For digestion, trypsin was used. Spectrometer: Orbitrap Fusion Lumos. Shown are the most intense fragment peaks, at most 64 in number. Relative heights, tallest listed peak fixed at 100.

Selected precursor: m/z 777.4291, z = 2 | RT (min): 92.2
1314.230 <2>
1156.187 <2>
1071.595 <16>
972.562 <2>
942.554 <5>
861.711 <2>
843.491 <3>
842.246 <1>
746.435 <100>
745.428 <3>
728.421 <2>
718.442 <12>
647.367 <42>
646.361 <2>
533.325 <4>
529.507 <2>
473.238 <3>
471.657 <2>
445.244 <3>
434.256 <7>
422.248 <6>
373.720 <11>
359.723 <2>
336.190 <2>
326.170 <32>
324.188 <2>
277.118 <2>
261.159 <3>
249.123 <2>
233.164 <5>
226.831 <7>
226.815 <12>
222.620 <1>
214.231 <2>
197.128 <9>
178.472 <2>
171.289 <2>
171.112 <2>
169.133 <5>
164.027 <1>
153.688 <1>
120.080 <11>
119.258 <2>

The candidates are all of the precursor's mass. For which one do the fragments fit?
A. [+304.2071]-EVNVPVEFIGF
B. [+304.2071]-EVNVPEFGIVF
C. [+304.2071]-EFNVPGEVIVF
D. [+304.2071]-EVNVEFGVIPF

A fits best. Per candidate, the matched b and y ions number 8 for A, 5 for B, 1 for C and 4 for D.

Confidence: 99%
Marked peaks:
imm. F	120.080
int VP-CO	169.133
int IG	171.112
int VP	197.128
int FI-CO	233.164
int EF-CO	249.123
int FI	261.159
int EF	277.118
int PVE	326.170
y3+	336.190
b1+	434.256
int PVEF	473.238
b2+	533.325
b3+	647.367
a4+	718.442
b4-H2O+	728.421
b4+	746.435
b5+	843.491
b6+	942.554
b7+	1071.595